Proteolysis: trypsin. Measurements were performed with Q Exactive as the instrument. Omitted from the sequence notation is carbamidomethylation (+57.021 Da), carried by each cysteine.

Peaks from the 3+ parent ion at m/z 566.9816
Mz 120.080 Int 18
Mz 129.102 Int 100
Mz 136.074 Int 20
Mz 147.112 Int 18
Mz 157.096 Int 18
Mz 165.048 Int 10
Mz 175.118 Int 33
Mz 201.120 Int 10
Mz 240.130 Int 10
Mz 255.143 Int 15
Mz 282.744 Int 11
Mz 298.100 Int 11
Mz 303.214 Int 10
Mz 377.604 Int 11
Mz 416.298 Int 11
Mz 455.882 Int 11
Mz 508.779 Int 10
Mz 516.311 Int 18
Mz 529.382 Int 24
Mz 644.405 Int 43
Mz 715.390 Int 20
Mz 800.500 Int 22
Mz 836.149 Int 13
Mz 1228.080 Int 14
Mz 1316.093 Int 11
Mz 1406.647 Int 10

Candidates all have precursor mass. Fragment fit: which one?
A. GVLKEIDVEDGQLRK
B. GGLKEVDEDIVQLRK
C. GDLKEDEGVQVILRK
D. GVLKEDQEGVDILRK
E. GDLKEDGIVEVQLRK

D, i.e. GVLKEDQEGVDILRK. The b and y ions that match come to 5 for A, 3 for B, 4 for C, 8 for D and 3 for E.

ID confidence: confident, 99%
What each peak is:
* 129.102 = a2
* 644.405 = y5
* 529.382 = y4
* 800.500 = y7
* 715.390 = y12^2+
* 157.096 = b2
* 147.112 = y1
* 416.298 = y3
* 303.214 = y2